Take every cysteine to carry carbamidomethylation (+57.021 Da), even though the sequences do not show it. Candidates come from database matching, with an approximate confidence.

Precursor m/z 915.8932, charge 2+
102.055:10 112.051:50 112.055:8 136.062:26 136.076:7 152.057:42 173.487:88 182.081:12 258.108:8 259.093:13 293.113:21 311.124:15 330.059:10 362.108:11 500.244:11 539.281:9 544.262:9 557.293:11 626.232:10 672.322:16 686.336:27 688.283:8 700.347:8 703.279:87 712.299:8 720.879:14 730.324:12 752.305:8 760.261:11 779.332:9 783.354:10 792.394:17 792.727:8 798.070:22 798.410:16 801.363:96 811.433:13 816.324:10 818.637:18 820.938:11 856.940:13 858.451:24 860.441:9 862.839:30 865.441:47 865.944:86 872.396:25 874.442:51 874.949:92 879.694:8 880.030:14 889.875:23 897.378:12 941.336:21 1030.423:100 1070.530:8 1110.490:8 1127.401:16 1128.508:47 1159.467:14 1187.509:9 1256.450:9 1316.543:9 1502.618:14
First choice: IESDVQEPTEPEDDLD
ID confidence: 90%
Modified residues: none
Molecular formula: C75H115N17O36
Calculated monoisotopic mass: 1829.7691 Da
Mass error: +1.5 ppm
Protein: Eukaryotic translation initiation factor 2 subunit 2 (EIF2S2, P20042)
Residues: 103-118
Protein's organism: Homo sapiens
Peptide ends: one end was not made by the enzyme
Ion assignments: 102.055: immonium E, 544.262: b5, 672.322: b6, 703.279: y6, 783.354: b7-H2O, 801.363: b7, 1030.423: y9, 1110.490: b10-H2O, 1128.508: b10, 1159.467: y10

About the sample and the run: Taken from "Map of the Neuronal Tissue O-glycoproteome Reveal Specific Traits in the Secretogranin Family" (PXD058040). Organism(s): Homo sapiens. Recorded for this sample: strain: SH-SY5Y; material: conditioned culture medium (secretome); genotype: wild type; medium: serum-free RPMI. Digested with trypsin. Mass spectrometer Orbitrap Fusion, fragmentation HCD.